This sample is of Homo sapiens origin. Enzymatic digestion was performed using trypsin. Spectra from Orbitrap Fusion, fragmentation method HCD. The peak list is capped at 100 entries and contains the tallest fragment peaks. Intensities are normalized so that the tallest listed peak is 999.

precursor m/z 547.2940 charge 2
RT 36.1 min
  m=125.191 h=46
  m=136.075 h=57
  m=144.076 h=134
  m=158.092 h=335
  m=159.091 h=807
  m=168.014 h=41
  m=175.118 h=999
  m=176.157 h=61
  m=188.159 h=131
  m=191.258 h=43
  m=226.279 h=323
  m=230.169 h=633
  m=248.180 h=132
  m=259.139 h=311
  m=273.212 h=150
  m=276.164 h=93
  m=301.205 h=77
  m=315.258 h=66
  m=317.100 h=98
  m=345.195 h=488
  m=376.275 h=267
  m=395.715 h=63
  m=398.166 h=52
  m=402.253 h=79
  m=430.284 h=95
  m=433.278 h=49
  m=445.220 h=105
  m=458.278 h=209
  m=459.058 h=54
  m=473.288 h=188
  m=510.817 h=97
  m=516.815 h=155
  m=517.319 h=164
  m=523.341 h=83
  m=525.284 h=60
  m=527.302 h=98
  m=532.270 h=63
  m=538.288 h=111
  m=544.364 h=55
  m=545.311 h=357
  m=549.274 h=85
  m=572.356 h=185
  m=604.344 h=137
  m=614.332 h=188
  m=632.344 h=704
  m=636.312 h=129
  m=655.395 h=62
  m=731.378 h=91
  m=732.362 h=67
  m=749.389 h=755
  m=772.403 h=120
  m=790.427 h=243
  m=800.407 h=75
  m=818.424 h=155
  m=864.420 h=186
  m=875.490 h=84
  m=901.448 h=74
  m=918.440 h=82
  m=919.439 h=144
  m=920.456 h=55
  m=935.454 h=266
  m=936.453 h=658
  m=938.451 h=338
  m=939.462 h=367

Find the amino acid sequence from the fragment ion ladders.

The 2+ precursor at m/z 547.2940 corresponds to a neutral mass of 1092.573 Da.

We read the y series from the C-terminus, starting from water plus a proton (19.018):
y1 175.118: +156.100 = R
y2 276.164: +101.046 = T
y4 549.274: +273.110 = a gap that could be C(+57.02) + L/I, or S + W
y5 636.312: +87.038 = S
y6 749.389: +113.077 = L/I
From: last y ion; to: whole peptide (MH+); difference: 344.19 = D with the terminal +229.16

b fragments, read from the N-terminus, starting with one proton (1.007):
b1 345.195: +344.188 = D with the terminal +229.16
b2 458.278: +113.083 = L/I
b3 545.311: +87.033 = S
b4 632.344: +87.033 = S
b5 818.424: +186.080 = W
Last b ion to MH+ minus water: 257.15 = a gap that could be R + T

[TMT6plex]-DLSSWTR matches; calculated mass 1092.577 Da. The steps do not tell L from I, so the letters chosen there are not shown by the ladders.

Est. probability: 99%
Fragment matches: y1-17 = 158.092; immonium W = 159.091; y1 = 175.118; intact tag = 230.169; y2-17 = 259.139; y2 = 276.164; b1 = 345.195; a2 = 430.284; y3-17 = 445.220; b2 = 458.278; a3 = 517.319; b3-18 = 527.302; prec-18^2 = 538.288; b3 = 545.311; y4 = 549.274; a4 = 604.344; b4-18 = 614.332; b4 = 632.344; y5 = 636.312; y6-18 = 731.378; y6-17 = 732.362; y6 = 749.389; a5 = 790.427; b5-18 = 800.407; b5 = 818.424; b6-18 = 901.448